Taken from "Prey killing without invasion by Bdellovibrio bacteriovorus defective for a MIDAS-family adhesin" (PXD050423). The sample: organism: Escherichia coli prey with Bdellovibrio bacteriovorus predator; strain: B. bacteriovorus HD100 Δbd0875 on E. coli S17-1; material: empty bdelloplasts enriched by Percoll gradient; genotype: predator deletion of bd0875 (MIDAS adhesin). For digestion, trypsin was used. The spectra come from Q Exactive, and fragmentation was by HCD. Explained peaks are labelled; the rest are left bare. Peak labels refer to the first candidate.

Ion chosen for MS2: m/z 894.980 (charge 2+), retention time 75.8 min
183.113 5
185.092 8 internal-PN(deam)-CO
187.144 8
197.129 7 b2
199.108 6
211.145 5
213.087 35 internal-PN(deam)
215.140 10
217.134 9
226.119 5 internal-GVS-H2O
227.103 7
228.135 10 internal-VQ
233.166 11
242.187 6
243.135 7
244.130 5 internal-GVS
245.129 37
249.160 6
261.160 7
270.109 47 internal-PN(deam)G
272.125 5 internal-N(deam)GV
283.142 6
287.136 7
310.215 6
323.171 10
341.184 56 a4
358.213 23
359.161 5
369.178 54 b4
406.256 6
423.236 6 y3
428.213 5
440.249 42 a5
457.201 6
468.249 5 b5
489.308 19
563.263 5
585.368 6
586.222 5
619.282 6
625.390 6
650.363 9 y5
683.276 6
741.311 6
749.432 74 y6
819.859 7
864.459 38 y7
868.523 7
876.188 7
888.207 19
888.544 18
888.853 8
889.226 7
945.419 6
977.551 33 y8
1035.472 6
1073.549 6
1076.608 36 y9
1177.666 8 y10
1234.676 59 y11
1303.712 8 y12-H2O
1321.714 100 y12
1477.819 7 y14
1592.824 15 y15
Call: VPN(deam)GVSGTVIDVQVFTR
Estimated confidence: 0.98
Other candidates: none close
Modified residues: deamidation on N3
Elemental formula: C79H129N21O26